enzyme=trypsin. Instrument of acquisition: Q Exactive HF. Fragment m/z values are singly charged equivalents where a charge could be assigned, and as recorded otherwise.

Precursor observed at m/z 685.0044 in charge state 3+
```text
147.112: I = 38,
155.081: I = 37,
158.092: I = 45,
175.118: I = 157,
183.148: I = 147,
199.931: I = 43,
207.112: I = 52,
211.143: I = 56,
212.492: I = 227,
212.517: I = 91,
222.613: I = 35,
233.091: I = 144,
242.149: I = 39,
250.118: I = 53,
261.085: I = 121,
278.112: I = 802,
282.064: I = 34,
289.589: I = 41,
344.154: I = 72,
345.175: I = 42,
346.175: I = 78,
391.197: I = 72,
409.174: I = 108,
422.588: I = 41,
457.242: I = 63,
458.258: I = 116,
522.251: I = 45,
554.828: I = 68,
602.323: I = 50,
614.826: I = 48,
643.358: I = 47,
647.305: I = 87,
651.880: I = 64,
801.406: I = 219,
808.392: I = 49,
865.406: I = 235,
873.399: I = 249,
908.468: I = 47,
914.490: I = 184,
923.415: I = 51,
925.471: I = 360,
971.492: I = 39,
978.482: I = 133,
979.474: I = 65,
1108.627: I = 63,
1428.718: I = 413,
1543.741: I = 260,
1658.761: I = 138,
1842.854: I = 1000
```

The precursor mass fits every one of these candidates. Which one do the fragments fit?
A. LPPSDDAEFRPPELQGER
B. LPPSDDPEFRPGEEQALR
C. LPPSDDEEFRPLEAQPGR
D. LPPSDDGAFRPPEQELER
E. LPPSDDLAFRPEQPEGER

A = LPPSDDAEFRPPELQGER.

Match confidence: 0.99
Peak labels: 158.092 [y1-NH3], 175.118 [y1], 183.148 [a2], 211.143 [b2], 242.149 [internal LQ], 344.154 [y3-NH3], 602.323 [y5], 614.826 [y10²⁺], 647.305 [y17³⁺], 873.399 [y15²⁺], 925.471 [y8], 1428.718 [y12], 1543.741 [y13], 1658.761 [y14], 1842.854 [y16]